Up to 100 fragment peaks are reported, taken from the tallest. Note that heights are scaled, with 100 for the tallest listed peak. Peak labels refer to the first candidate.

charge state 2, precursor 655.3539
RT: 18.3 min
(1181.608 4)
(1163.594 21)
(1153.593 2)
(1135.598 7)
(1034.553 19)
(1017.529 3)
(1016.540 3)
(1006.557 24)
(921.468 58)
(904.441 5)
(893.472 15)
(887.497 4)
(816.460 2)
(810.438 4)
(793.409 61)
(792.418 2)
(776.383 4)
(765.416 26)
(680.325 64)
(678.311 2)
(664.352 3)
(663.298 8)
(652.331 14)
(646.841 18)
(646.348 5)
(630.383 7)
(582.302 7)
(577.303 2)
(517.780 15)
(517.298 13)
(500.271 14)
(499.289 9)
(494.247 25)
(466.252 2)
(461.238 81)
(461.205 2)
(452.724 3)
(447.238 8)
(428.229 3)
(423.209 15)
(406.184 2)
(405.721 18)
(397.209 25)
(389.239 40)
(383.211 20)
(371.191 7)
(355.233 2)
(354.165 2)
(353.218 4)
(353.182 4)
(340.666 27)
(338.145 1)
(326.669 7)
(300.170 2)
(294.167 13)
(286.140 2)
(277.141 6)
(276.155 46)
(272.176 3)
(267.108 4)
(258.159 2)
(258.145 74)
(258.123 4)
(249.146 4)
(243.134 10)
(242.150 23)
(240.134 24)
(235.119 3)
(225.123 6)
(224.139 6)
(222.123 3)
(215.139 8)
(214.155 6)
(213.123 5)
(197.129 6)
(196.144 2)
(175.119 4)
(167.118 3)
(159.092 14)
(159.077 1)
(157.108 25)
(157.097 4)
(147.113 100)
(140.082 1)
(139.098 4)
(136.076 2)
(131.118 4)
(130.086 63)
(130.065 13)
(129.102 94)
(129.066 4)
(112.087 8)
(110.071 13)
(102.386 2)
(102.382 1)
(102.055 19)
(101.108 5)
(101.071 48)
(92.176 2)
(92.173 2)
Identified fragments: y1 +K (147.113), y2 +E (276.155), y3 +L (389.239), y4 +Q (517.298), y5 +I (630.383), y6 +W (816.460), y7 +A (887.497), y8 +E (1016.540), y9 +H (1153.593), y9 2+ (577.303), b2 +RH (294.167), b3 +E (423.209), b4 +A (494.247), b5 +W (680.325), b5 2+ (340.666), b6 +I (793.409), b6 2+ (397.209), b7 +Q (921.468), b7 2+ (461.238), b8 +L (1034.553), b8 2+ (517.780), b9 +E (1163.594), b9 2+ (582.302), y1-H2O (129.102), y1-NH3 (130.086), y2-H2O (258.145), y4-H2O (499.289), y4-NH3 (500.271), y9-H2O (1135.598), b2-NH3 (277.141), b3-NH3 (406.184), b5-NH3 (663.298), b6-NH3 (776.383), b7-NH3 (904.441), b7-NH3 2+ (452.724), b8-NH3 (1017.529), a4 (466.252), a5 (652.331), a6 (765.416), a7 (893.472), a8 (1006.557), precursor-H2O 2+ (646.348), precursor-NH3 2+ (646.841), internal IQ-CO (214.155), internal LE-CO (215.139), internal LE-H2O (225.123), internal IQ (242.150), internal LE (243.134), internal AW (258.123), internal HE (267.108), internal WI-CO (272.176), internal WI (300.170), internal HEA (338.145), internal QLE-H2O (353.182), internal IQL (355.233), internal QLE (371.191), internal WIQ (428.229), Imm-Q (101.071), Imm-K (101.108), Imm-E (102.055), Imm-H (110.071), Imm-R-NH3 (112.087), Imm-W (159.092)
Suggested sequence: RHEAWIQLEK
Match confidence: 99%
Modifications: none
Formula: C59H92N18O16
Backbone bonds with an ion: 9 of 9
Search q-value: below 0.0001
Source protein: 30S ribosomal protein S1 (rpsA, B6EIY0)
Location: 91-100
Protein's organism: Aliivibrio salmonicida
Neutral mass: 1308.693 Da

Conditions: The sample was sourced from Aliivibrio salmonicida LFI1238. Sample conditions: strain: LFI1238; medium: minimal medium with 1% beta-chitin as sole carbon source; time: mid-exponential phase. The sample was digested using trypsin. Spectra from Q Exactive, fragmentation method HCD.